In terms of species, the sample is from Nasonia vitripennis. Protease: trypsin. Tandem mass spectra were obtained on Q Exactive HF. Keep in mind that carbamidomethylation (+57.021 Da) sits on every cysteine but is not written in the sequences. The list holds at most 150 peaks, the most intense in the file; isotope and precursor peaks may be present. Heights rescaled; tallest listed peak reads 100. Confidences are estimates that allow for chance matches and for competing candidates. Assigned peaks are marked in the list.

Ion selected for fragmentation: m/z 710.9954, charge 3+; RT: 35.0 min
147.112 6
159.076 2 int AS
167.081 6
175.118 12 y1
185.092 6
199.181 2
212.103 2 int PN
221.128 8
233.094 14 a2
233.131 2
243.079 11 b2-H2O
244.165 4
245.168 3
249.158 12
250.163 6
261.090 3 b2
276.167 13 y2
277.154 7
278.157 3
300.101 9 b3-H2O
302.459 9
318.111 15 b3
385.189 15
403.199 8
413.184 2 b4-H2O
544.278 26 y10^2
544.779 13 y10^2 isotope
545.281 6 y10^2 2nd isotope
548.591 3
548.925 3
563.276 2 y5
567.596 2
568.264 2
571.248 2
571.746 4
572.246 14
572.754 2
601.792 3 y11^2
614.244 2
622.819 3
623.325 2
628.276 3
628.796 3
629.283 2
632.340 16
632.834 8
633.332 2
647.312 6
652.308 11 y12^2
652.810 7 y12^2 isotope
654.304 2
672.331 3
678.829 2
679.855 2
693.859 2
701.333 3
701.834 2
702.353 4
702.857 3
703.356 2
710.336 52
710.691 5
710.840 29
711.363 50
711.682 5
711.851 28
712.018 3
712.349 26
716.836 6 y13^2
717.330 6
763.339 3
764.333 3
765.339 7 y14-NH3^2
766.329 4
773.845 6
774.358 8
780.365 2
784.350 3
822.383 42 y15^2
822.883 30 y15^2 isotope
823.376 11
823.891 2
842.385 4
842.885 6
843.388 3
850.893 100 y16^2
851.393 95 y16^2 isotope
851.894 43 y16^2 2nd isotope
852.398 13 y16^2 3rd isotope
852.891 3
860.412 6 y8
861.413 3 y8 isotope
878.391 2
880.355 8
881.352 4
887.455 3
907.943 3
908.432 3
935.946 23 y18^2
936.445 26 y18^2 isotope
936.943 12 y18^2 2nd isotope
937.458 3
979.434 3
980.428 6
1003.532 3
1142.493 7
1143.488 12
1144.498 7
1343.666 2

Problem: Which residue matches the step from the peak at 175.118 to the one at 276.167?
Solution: The residue matching the gap of 101.049 is threonine (T), residue mass 101.048.

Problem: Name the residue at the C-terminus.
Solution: It is arginine (R).

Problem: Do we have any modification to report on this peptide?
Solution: No modifications to list.

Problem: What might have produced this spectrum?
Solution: EMGIGPNETDARPAEASETR
Match probability: 99%

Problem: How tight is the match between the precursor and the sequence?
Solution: A theoretical m/z of 710.9955 puts the error at -0.2 ppm.

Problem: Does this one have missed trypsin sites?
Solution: Count: 0.

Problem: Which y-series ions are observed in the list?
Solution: y1, y2, y5, y8, y10, y11, y12, y13, y15, y16 and y18.